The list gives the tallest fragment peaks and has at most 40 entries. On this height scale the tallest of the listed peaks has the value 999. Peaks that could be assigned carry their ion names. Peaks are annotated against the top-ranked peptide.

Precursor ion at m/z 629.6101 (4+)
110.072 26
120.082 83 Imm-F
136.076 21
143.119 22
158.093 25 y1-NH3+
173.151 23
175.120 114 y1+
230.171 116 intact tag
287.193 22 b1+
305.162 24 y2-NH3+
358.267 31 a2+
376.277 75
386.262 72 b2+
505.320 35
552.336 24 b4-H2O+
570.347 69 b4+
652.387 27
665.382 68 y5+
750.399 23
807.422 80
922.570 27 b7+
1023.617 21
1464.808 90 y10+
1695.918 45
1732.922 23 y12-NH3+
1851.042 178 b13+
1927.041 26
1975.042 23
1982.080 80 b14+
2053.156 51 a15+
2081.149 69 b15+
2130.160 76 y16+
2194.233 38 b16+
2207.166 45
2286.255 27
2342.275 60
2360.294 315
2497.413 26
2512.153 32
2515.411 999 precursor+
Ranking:
1. (+229.16)-GVPSPVREPEK(+229.16)TDMVIFR - 99%
Modified residues: a TMT 6/10/11-plex tag on the N-terminus and a TMT 6/10/11-plex tag on K11; Theoretical neutral mass: 2514.4034 Da; Explained intensity: 71%; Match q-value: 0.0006; Protein match: Isocitrate dehydrogenase [NADP] (icd1, Q0K790); Location: 136-153; Observed mass: 2514.411 Da

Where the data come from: Source organism: Cupriavidus necator H16. Conditions of this sample: strain: H16; material: cells. Protein cleavage by trypsin. The experiment used Q Exactive as its mass spectrometer. Fragments with a clear isotope pattern were recalculated as singly charged ions.